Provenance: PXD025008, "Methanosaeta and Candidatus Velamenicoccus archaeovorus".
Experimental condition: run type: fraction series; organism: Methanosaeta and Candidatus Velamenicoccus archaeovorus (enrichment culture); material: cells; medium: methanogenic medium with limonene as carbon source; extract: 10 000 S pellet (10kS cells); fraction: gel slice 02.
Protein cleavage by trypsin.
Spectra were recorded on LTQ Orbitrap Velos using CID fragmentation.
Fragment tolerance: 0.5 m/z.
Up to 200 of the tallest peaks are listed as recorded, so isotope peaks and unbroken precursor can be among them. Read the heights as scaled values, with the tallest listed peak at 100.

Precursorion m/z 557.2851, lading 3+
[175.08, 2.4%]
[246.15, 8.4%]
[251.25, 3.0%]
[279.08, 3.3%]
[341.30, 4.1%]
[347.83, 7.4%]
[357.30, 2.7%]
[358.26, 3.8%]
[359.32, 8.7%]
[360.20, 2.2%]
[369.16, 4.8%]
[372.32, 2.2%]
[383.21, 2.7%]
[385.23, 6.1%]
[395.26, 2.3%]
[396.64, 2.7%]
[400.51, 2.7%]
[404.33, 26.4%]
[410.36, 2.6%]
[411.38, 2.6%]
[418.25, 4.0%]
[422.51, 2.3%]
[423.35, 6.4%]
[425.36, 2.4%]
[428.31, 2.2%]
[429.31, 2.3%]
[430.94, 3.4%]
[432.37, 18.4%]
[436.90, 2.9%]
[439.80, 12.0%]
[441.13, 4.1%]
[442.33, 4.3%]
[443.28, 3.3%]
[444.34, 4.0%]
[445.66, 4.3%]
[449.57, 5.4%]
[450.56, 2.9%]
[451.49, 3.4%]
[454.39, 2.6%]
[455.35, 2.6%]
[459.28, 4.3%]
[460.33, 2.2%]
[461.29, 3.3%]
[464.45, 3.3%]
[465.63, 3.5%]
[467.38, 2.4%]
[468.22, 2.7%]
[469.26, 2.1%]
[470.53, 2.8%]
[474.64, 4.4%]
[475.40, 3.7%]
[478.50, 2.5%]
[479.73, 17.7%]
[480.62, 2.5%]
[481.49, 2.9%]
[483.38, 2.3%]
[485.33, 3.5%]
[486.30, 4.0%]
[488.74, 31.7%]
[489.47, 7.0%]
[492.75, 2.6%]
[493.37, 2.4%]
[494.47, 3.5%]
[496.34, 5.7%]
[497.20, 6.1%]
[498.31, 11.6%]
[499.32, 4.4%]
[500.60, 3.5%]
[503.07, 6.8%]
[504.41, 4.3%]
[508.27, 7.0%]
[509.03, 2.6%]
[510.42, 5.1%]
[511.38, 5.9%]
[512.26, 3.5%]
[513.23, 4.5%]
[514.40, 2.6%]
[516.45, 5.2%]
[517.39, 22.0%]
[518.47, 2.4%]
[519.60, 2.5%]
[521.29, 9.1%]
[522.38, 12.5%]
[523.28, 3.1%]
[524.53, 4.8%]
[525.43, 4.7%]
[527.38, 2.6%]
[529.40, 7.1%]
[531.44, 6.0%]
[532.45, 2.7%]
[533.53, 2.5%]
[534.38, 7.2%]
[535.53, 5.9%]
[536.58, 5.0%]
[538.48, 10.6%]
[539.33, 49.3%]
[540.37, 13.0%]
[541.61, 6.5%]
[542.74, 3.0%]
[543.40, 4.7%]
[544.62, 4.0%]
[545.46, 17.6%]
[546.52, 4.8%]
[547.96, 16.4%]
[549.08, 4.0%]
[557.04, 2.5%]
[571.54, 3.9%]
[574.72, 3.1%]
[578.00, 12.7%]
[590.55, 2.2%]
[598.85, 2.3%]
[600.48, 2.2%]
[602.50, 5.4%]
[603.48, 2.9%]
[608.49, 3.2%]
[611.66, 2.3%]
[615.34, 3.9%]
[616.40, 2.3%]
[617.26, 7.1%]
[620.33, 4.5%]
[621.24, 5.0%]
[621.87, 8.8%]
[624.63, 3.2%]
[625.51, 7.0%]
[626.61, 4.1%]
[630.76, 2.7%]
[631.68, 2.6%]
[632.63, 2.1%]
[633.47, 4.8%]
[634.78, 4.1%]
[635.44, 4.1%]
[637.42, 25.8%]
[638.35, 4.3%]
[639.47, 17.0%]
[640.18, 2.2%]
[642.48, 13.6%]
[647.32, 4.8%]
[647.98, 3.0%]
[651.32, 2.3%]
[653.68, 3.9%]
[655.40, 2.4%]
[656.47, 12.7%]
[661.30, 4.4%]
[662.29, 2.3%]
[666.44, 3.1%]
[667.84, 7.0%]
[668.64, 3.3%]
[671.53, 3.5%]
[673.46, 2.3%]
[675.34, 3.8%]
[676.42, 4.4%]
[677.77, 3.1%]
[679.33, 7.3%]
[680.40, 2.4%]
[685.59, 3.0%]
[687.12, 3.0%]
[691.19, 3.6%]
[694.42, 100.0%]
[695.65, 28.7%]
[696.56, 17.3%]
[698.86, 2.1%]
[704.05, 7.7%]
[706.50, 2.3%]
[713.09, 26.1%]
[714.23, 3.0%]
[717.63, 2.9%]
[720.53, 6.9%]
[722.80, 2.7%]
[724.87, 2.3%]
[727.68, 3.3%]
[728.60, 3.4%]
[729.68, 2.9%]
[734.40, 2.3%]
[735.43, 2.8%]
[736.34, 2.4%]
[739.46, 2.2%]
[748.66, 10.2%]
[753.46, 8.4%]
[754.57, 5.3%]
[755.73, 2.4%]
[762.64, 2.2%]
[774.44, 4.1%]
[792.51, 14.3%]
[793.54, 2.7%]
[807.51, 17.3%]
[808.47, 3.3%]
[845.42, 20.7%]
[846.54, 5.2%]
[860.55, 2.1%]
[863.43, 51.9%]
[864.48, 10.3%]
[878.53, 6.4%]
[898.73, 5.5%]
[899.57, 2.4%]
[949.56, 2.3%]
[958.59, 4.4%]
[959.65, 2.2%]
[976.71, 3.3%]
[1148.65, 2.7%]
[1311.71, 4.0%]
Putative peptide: ESGLEYLAIGDYLAR
Confidence: 0.99
Alternatives: none in contention
Modified residues: none
Molecular formula: C75H116N18O25
Intensity explained: 41%
Cleavages seen: 11 of 14
Neutral mass: 1668.833 Da
Residues the ladder does not order: E1-L4
Assignments: y6 = 694.42, b8 = 863.43, b9²⁺ = 488.74, y7²⁺ = 404.33, b13²⁺ = 713.09, y5 = 637.42, b10²⁺ = 517.39, b8-H2O = 845.42, b8²⁺ = 432.37, b9-H2O²⁺ = 479.73, y7 = 807.51, b7 = 792.51, y11²⁺ = 642.48, b12²⁺ = 656.47, y10²⁺ = 578.00, y4 = 522.38, y8²⁺ = 439.80, b5-H2O = 498.31, b8+i = 864.48, b14²⁺ = 748.66, y3 = 359.32, y2 or a3 = 246.15, b6 = 679.33, y8 = 878.53, b8-H2O+i = 846.54, b5-H2O+i = 499.32, y5+i = 638.35, b12 = 1311.71, y7+i = 808.47, y4+i = 523.28, b11 = 1148.65, b7+i = 793.54, b6+i = 680.40, y3+i = 360.20